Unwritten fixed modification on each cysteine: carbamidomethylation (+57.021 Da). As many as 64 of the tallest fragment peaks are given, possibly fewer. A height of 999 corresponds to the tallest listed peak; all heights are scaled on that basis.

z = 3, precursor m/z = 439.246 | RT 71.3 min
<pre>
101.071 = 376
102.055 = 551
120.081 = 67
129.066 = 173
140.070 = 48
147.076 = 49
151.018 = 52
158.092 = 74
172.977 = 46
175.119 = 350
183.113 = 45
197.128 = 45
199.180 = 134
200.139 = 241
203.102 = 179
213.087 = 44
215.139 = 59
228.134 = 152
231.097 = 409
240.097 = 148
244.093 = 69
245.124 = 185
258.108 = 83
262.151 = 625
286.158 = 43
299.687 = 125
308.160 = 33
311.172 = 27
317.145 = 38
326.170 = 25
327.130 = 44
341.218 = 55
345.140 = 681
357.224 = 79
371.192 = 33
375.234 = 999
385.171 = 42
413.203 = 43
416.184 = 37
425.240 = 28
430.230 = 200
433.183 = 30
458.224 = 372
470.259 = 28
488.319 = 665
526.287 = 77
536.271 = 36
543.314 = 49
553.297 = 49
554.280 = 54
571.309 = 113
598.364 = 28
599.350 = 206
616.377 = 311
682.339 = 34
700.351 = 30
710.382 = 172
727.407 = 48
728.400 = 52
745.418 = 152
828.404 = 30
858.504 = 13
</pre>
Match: TENLLEQLISR (0.99)
Modified residues: none
Backbone bonds with an ion: 9 of 10
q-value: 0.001
Specificity: one end was not made by the enzyme
Stretches of unproven order: T1-E2
Ions assigned: 101.071 (immonium Q) | 102.055 (immonium E) | 158.092 (y1-NH3) | 175.119 (y1) | 200.139 (internal NL-CO) | 203.102 (a2) | 213.087 (b2-H2O) | 228.134 (internal NL) | 231.097 (b2) | 240.097 (internal EQ-H2O) | 244.093 (internal EN) | 245.124 (y2-NH3) | 258.108 (internal EQ) | 262.151 (y2) | 299.687 (y5-H2O++) | 317.145 (a3) | 327.130 (b3-H2O) | 341.218 (internal NLL) | 345.140 (b3) | 357.224 (y3-H2O) | 371.192 (internal LEQ) | 375.234 (y3) | 430.230 (a4) | 458.224 (b4) | 470.259 (internal ENLL) | 488.319 (y4) | 543.314 (y9++) | 553.297 (b5-H2O) | 554.280 (b5-NH3) | 571.309 (b5) | 598.364 (y5-H2O) | 599.350 (y5-NH3) | 616.377 (y5) | 682.339 (b6-H2O) | 700.351 (b6) | 727.407 (y6-H2O) | 728.400 (y6-NH3) | 745.418 (y6) | 828.404 (b7) | 858.504 (y7)

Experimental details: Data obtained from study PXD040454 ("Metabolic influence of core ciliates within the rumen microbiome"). organism=Capra hircus. The sample: material: rumen fluid. The proteins underwent trypsin digestion. The mass spectrometer was Q Exactive HF.